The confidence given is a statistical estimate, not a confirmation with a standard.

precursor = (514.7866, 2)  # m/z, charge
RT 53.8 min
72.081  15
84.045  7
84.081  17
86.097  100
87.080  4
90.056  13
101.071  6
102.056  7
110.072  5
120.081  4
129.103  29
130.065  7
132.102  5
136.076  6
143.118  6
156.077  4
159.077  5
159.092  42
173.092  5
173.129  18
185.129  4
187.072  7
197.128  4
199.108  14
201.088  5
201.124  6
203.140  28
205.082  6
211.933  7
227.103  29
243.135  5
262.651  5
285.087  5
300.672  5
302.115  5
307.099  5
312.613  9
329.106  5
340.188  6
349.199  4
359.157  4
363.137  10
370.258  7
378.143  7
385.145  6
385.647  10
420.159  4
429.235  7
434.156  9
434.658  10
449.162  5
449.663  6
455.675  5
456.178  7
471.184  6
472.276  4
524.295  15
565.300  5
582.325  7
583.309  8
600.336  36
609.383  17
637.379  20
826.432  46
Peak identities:
84.045,immonium E-H2O
84.081,immonium K-NH3
86.097,immonium L/I
90.056,y1
101.071,immonium Q
102.056,immonium E
185.129,y2-H2O
203.140,y2
300.672,b5++
340.188,int. PEL
349.199,b6++
359.157,int. TEQ
429.235,y4
472.276,b4
582.325,b5-H2O
583.309,b5-NH3
600.336,b5
826.432,b7
Sequence: KLTEQPELA, probability 0.99
PTMs: none
Chemical formula: C45H77N11O16
Monoisotopic mass: 1027.5550 Da
Explained intensity: 43%
Protein's organism: Homo sapiens
Residues whose order the peaks leave open: K1-E4

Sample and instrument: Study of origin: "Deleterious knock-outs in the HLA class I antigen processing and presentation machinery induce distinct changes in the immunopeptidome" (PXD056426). Sample organism: Homo sapiens. Sample details: strain: HAP1; material: cultured cells; extract: HLA class I immunopeptides (W6/32 immunoprecipitation). No protease digestion was performed before the peptides were measured. The instrument was Q Exactive HF, and the fragmentation method was HCD.